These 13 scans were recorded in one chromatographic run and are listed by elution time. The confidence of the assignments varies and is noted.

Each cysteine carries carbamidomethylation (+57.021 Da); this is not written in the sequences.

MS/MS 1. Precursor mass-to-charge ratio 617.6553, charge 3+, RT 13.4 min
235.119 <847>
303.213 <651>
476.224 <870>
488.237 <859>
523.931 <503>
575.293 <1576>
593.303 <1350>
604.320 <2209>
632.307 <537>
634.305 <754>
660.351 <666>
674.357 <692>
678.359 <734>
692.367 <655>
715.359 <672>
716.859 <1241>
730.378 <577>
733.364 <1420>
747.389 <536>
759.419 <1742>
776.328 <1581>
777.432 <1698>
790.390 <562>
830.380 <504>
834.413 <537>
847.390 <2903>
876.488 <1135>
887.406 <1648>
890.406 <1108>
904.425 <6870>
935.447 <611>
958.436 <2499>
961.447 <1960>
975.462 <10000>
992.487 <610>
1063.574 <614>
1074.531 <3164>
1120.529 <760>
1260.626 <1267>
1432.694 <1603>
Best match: not identified

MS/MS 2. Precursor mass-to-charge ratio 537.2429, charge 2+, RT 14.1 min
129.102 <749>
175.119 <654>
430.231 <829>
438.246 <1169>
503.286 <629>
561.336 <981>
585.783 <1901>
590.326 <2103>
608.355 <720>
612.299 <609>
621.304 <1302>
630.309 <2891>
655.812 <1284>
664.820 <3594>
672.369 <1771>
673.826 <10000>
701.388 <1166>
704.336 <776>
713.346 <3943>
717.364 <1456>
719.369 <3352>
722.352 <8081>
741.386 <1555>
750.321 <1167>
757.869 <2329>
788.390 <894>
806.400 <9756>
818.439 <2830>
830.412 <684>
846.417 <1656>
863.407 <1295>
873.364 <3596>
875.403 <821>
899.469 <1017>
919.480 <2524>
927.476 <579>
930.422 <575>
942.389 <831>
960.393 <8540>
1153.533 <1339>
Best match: not identified

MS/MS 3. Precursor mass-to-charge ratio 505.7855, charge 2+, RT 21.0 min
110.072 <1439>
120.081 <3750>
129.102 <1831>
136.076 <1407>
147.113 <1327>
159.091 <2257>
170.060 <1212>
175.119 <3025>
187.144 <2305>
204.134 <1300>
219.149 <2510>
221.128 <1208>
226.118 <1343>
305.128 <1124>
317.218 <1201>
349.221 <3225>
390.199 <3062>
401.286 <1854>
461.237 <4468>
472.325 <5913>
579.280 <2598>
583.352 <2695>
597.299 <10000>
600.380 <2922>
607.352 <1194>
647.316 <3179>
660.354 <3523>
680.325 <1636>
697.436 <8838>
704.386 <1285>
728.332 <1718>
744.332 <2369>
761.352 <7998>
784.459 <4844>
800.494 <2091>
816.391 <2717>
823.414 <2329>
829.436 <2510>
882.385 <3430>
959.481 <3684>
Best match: EPSPQALLR
Probability correct: 98%
Theoretical neutral mass: 1009.5556 Da; Mass error: +0.8 ppm
Peaks accounted for:
m/z 175.119: y1
m/z 349.221: y6^2+
m/z 401.286: y3
m/z 472.325: y4
m/z 583.352: y5-NH3
m/z 600.380: y5
m/z 697.436: y6
m/z 784.459: y7

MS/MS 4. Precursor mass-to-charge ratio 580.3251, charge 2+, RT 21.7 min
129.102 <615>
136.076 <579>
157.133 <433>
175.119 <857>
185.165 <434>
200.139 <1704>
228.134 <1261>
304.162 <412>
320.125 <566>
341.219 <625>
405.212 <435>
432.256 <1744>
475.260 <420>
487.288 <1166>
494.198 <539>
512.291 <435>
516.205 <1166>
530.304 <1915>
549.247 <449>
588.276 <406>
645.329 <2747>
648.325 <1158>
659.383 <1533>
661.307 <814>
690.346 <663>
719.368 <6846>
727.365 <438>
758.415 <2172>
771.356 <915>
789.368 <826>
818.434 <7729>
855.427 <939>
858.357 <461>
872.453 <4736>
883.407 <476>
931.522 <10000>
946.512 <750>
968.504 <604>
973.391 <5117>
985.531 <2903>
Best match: no peptide assigned

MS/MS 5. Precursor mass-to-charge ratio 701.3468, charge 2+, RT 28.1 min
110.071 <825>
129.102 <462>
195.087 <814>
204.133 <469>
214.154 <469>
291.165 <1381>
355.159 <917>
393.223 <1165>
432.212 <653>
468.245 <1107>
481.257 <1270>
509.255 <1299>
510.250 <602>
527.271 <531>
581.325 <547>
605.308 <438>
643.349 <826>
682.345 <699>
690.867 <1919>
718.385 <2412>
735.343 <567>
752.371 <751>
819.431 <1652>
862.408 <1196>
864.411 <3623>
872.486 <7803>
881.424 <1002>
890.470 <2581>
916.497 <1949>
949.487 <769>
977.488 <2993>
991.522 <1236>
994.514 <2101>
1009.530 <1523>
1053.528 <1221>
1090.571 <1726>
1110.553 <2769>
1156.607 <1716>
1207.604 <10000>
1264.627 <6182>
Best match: none found

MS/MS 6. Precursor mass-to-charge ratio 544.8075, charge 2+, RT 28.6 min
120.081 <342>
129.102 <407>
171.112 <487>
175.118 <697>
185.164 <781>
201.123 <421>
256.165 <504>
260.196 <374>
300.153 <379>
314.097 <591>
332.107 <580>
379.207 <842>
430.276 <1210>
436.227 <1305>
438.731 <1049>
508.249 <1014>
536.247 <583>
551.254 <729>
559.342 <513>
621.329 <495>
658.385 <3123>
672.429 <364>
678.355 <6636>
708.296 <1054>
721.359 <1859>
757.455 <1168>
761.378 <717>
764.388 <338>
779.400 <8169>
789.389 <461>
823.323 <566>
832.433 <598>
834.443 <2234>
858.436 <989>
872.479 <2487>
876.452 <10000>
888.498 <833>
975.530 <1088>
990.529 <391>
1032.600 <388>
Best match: LSSELGIELK
Probability correct: 70%
Peaks accounted for:
m/z 129.102: y1-H2O
m/z 201.123: b2
m/z 260.196: y2
m/z 559.342: y5
m/z 672.429: y6
m/z 888.498: y8
m/z 975.530: y9
Probable second peptide in the scan: DTDVIDAIAR, charge 2, m/z 544.78; its peaks: y1 175.118, b3 332.107, y4 430.276, y6 658.385, y7 757.455, y8 872.479

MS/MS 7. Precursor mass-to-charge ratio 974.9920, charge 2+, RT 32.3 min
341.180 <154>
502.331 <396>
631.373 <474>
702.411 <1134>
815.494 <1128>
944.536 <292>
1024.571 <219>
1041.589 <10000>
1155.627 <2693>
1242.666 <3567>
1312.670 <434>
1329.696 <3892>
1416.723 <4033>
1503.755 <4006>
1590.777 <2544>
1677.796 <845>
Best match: SNPAYADRLISEVSSSPR
Probability correct: 40%
Peaks accounted for:
m/z 1416.723: b13
m/z 1503.755: b14
m/z 1590.777: b15
m/z 1677.796: b16

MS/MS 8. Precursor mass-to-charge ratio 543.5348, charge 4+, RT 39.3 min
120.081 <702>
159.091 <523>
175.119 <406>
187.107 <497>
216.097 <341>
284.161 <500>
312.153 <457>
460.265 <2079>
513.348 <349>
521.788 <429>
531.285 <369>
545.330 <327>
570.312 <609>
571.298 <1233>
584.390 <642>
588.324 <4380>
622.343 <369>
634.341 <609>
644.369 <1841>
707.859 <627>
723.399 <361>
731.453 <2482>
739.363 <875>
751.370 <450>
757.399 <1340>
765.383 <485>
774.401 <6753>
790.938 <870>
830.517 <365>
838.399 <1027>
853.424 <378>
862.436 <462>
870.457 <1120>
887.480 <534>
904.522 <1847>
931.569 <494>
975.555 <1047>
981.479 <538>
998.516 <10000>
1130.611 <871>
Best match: FNDDVLSLHKEEEILELK
Probability correct: 35%
Peaks accounted for:
m/z 120.081: imm F
m/z 634.341: y10^2+
m/z 790.938: y13^2+
m/z 1130.611: y9

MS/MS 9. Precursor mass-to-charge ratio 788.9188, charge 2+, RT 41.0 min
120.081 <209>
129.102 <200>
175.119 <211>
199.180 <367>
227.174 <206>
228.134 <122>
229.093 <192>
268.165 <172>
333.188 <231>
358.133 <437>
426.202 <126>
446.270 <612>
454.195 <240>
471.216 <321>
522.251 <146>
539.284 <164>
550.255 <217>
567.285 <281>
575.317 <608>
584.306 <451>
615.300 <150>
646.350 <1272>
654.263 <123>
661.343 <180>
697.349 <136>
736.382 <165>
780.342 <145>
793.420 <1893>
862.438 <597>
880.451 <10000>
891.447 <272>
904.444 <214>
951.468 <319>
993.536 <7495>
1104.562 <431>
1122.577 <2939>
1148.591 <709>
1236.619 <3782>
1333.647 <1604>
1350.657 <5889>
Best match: unknown

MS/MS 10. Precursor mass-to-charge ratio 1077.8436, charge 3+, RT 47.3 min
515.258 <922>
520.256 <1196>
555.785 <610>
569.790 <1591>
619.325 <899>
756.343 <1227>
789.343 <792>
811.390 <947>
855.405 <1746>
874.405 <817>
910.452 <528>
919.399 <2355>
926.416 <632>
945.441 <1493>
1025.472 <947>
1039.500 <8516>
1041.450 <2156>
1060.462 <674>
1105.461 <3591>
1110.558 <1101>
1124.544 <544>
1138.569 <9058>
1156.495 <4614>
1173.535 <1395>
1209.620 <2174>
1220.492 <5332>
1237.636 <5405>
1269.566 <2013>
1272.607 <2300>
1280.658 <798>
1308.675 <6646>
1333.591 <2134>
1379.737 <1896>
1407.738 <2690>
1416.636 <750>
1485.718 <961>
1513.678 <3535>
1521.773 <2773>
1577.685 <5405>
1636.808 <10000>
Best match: no reliable match

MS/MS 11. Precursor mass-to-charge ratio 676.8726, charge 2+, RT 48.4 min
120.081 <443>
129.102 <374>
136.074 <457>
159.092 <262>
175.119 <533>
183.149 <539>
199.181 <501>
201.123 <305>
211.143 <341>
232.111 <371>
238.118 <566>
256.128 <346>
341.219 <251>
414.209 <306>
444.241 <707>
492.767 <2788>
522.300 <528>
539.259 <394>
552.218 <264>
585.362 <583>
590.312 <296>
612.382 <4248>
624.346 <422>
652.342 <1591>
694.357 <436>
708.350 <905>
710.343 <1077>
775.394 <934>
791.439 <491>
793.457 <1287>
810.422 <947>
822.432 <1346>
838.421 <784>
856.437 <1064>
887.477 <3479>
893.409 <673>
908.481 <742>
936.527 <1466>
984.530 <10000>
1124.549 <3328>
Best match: ASPLPPASWLWK
Probability correct: 50%
Peaks accounted for:
m/z 129.102: y1-H2O
m/z 159.092: imm W
m/z 238.118: b3-H2O
m/z 256.128: b3
m/z 444.241: y7^2+
m/z 492.767: y8^2+
m/z 539.259: internal-PPASW
m/z 652.342: internal-PPASWL
m/z 887.477: y7
m/z 984.530: y8

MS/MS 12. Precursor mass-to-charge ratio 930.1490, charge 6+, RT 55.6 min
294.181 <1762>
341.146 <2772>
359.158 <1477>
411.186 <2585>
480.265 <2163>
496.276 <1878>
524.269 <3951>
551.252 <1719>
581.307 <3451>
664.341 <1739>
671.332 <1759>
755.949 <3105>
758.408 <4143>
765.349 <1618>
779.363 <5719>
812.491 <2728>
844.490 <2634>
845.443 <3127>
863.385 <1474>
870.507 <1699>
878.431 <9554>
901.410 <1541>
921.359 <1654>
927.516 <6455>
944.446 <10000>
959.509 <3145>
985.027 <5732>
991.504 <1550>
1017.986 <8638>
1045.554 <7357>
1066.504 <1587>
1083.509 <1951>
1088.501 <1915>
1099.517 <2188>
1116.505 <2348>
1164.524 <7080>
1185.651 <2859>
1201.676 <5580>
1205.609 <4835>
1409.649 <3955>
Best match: not identified

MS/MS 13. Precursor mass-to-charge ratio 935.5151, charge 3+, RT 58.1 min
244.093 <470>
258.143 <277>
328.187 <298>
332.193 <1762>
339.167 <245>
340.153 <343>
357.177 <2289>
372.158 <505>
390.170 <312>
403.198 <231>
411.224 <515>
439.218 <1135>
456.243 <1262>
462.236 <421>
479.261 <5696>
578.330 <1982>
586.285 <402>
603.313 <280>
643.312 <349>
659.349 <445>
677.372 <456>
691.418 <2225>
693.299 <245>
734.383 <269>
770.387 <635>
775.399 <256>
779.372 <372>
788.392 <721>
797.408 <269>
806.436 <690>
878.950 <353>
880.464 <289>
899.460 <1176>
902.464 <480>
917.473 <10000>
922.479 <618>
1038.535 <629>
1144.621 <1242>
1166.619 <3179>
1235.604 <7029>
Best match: no peptide assigned

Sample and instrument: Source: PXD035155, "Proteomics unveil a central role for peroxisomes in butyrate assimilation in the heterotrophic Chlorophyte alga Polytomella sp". The biological material was derived from Polytomella sp. SAG 198.80. Sample details: strain: SAG 198.80; material: cells; medium: HBP medium with butyrate (1 gC/L); time: exponential growth phase. Proteolytic enzyme: trypsin. The peptides were measured on Q Exactive HF.